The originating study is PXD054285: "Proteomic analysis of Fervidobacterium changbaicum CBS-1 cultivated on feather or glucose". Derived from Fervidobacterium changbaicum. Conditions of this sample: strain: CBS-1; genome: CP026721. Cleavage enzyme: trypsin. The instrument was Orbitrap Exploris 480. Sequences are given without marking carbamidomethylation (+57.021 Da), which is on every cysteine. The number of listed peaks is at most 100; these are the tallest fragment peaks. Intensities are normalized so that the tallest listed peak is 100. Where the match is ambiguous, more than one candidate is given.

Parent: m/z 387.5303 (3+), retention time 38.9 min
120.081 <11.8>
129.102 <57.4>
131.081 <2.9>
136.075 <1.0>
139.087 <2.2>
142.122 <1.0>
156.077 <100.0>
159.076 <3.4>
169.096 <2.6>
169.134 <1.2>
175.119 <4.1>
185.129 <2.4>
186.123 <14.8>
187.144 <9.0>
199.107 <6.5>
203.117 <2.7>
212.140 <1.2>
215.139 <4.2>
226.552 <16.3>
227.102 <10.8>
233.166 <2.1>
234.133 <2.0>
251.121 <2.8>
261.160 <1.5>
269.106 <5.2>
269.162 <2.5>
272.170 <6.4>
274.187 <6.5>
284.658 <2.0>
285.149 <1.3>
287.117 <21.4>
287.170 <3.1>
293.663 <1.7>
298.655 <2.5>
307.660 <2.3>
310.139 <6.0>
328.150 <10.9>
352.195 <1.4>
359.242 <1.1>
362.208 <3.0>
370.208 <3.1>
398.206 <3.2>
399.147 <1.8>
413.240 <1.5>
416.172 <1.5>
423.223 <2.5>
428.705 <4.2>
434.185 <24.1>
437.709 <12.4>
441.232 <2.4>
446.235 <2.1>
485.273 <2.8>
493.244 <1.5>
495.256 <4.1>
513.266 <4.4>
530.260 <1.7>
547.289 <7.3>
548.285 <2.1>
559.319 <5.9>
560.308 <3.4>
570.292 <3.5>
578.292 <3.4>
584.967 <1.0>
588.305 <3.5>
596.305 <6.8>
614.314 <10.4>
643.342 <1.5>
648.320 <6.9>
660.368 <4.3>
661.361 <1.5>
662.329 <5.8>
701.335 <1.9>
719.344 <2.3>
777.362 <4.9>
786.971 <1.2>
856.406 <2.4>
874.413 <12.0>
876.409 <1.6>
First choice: TGKPETIFMH
Probability correct: 0.99
PTMs: none
Intensity explained: 65%
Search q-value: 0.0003
Protein: Ornithine carbamoyltransferase (argF, A0ABX5QQI8)
Residues: 262-271
Organism: Fervidobacterium changbaicum
Assigned peaks: 120.08 [imm. F]; 131.08 [a2]; 156.08 [y1]; 159.08 [b2]; 186.12 [int GK]; 187.14 [int TI-CO]; 199.11 [int PE-CO]; 215.14 [int TI]; 227.10 [int PE]; 233.17 [int IF-CO]; 261.16 [int IF]; 269.11 [y2-H2O]; 269.16 [b3-H2O]; 287.12 [y2]; 287.17 [b3]; 298.66 [b6-H2O 2+]; 307.66 [b6 2+]; 310.14 [int PET-H2O]; 328.15 [int PET]; 362.21 [int TIF]; 416.17 [y3-H2O]; 428.71 [y7-H2O 2+]; 434.19 [y3]; 437.71 [y7 2+]; 441.23 [int PETI]; 485.27 [a5]; 493.24 [y8-NH3 2+]; 495.26 [b5-H2O]; 513.27 [b5]; 588.31 [int PETIF]; 596.31 [b6-H2O]; 614.31 [b6]; 648.32 [y5]; 719.34 [int PETIFM]; 777.36 [y6]; 856.41 [y7-H2O]; 874.41 [y7]